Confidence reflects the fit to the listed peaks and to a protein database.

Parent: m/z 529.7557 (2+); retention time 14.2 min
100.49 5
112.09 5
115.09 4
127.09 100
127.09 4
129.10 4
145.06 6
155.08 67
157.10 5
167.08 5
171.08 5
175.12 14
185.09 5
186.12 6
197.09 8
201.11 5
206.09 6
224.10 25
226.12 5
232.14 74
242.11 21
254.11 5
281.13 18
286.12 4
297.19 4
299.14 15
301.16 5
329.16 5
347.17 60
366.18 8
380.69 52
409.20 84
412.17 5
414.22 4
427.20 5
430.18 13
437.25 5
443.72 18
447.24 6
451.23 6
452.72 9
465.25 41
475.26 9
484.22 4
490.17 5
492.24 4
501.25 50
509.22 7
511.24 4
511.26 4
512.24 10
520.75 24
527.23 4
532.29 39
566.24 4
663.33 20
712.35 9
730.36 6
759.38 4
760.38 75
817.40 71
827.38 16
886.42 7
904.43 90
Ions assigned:
- Imm-R-NH3, 112.09
- a2, 127.09
- internal-SG, 145.06
- b2, 155.08
- internal-PS-CO, 157.10
- internal-PS-H2O, 167.08
- y1, 175.12
- internal-PS, 185.09
- internal-GK, 186.12
- b3-H2O, 224.10
- y2, 232.14
- b3, 242.11
- b4-H2O, 281.13
- internal-GPM, 286.12
- b4, 299.14
- y3-H2O, 329.16
- y3, 347.17
- y7^2+, 380.69
- y8^2+, 409.20
- internal-PMGK, 414.22
- y9-H2O^2+, 443.72
- y9^2+, 452.72
- y4, 475.26
- y10-H2O^2+, 492.24
- y10^2+, 501.25
- b6-H2O, 509.22
- prec-H2O^2+, 520.75
- b6, 527.23
- y5, 532.29
- b7-H2O, 566.24
- y6, 663.33
- b8, 712.35
- y7, 760.38
- y8, 817.40
- b9, 827.38
- y9-H2O, 886.42
- y9, 904.43
Interpretation: GPSGPMGKDGR (prob. 99%)
Formula: C42H71N15O15S
Calculated mass: 1057.4975 Da
Share of listed intensity explained: 85%
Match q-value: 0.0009
Measured neutral mass: 1057.497 Da

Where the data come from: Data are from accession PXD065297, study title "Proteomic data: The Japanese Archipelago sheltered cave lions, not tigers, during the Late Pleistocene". Conditions of this sample: organism: Panthera leo; material: bone; setting: modern museum specimen; extract: ammonium bicarbonate extraction, trypsin digestion. Protein cleavage by trypsin. Precursors were fragmented using HCD; instrument: Orbitrap Exploris 480.